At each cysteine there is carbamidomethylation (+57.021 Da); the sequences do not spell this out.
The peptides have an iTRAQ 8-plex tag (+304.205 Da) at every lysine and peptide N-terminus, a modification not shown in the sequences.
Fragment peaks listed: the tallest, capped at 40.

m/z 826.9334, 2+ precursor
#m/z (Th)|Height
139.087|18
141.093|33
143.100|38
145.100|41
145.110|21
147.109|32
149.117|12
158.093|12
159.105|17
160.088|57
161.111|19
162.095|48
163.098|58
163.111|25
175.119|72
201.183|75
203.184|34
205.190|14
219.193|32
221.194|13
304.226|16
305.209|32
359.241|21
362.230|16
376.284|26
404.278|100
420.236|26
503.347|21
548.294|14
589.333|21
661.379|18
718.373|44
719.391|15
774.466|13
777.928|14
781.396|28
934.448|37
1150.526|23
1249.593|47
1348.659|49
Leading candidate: VVTDTDETELAR
P(correct): 0.99
Chemical formula: C62[13C]7H117N18[15N]O27; Monoisotopic mass: 1651.8571 Da; Share of listed intensity explained: 34%; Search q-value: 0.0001; Source protein: Eukaryotic translation initiation factor 2 subunit 1 (EIF2S1, P05198); Residues: 277-288; Protein's organism: Homo sapiens; Observed mass: 1651.852 Da
Fragment matches: y1 = 175.119, y3 = 359.241, y5 = 589.333, y6 = 718.373, y8 = 934.448, y10 = 1150.526, y11 = 1249.593, b1 = 404.278, b2 = 503.347, y1-NH3 = 158.093, a1 = 376.284

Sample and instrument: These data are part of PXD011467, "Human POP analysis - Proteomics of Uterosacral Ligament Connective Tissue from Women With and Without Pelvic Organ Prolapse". Derived from Homo sapiens. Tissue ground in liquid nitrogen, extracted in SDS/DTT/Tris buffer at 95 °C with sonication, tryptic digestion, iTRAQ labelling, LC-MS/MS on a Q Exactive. The sample: material: uterosacral ligament connective tissue. The proteins were cleaved with trypsin. What were the spectra measured on? Q Exactive.